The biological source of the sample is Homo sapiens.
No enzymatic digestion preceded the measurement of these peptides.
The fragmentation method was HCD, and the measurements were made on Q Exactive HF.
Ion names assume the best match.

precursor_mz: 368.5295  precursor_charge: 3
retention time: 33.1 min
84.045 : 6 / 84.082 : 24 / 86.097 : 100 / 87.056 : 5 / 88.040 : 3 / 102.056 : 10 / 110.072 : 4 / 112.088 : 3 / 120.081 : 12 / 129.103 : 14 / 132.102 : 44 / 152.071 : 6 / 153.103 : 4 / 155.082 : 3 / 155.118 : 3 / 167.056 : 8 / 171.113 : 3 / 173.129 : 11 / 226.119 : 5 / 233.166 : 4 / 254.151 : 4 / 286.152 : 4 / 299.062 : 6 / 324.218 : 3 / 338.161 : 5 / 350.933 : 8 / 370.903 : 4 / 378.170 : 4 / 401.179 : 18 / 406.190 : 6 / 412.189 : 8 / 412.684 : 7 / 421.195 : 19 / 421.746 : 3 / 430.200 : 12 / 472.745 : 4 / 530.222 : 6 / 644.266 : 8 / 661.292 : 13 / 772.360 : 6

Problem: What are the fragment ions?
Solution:
m/z 132.10: y1 +L
m/z 286.15: b2 +RE
m/z 401.18: b3 +D
m/z 530.22: b4 +E
m/z 644.27: b5 +N
m/z 772.36: b6 +K
m/z 430.20: b7++ +S
m/z 378.17: b6-NH3++
m/z 421.20: b7-H2O++
m/z 84.05: immonium E-H2O
m/z 84.08: immonium K-NH3
m/z 86.10: immonium L/I
m/z 87.06: immonium N
m/z 88.04: immonium D
m/z 102.06: immonium E
m/z 112.09: immonium R-NH3

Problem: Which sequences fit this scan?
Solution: REDENKSIL (0.99)

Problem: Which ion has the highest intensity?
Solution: The m/z 86.097 peak is immonium L/I, meaning the immonium ion of leucine or isoleucine.

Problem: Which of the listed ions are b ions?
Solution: b2, b3, b4, b5, b6 and b7.